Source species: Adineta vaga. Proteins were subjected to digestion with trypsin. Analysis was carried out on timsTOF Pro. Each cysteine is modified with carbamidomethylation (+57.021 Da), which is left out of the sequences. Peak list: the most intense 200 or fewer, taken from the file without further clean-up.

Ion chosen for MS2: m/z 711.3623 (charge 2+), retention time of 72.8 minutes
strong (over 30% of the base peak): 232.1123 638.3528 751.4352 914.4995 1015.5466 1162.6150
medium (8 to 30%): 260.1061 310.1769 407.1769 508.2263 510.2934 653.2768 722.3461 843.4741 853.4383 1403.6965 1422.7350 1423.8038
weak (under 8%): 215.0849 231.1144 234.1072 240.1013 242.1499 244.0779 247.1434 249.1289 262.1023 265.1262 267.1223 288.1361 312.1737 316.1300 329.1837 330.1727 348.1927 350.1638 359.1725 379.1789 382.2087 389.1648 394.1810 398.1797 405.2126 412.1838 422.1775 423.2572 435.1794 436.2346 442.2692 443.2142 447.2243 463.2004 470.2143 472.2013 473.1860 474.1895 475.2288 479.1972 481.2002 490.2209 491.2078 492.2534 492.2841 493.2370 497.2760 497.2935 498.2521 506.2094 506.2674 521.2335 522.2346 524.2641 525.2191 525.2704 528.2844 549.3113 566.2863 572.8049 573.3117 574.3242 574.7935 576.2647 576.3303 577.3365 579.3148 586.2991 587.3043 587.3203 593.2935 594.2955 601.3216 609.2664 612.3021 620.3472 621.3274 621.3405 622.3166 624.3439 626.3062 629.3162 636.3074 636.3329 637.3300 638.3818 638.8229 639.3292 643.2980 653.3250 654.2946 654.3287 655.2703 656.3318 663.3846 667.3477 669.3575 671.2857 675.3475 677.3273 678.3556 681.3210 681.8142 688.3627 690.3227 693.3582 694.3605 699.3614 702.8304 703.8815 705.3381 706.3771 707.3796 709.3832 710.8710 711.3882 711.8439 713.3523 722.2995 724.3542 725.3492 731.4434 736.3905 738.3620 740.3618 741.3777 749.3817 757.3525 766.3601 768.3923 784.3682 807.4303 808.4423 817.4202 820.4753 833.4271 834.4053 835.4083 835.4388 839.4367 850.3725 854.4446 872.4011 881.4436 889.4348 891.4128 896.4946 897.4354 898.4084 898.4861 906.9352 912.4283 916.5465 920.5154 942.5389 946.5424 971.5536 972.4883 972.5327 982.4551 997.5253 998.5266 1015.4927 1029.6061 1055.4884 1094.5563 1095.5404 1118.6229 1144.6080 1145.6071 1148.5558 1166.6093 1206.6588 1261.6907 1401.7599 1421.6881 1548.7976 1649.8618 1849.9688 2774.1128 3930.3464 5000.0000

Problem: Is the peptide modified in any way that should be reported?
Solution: No modification to report.

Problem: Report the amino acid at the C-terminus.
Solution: Lysine, i.e. K.

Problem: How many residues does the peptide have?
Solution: Length: 11 residues.

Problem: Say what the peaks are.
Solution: 310.1769 y2, 423.2572 y3, 510.2934 y4, 638.3528 y5, 751.4352 y6, 914.4995 y7, 1015.5466 y8, 1162.6150 y9, 1261.6907 y10, 260.1061 b2, 407.1769 b3, 508.2263 b4, 671.2857 b5, 784.3682 b6, 912.4283 b7, 492.2841 y4-H2O, 620.3472 y5-H2O, 621.3274 y5-NH3, 896.4946 y7-H2O, 997.5253 y8-H2O, 1144.6080 y9-H2O, 572.8049 y9-H2O²⁺, 389.1648 b3-H2O, 653.2768 b5-H2O, 766.3601 b6-H2O, 232.1123 a2, 379.1789 a3, 242.1499 internal IQ, 247.1434 internal VF, 329.1837 internal IQS, 348.1927 internal VFT, 405.2126 internal YIQ, 412.1838 internal FTY, 442.2692 internal IQSL, 525.2704 internal FTYI, 573.3117 y9-H2O²⁺+i, 998.5266 y8-H2O+i, 1145.6071 y9-H2O+i

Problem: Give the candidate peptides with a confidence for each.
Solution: CVFTYIQSLYK - 0.99

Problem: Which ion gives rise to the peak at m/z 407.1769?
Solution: m/z 407.1769, ion b3, the first 3 residues (CVF), charge 1+.

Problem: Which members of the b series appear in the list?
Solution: b2, b3, b4, b5, b6 and b7.

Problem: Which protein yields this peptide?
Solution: Calponin-homology (CH) domain-containing protein (EDS130_LOCUS8824, A0A813YB45, Adineta ricciae), residues 168 to 178 (not unique: other genes encoding it, 10).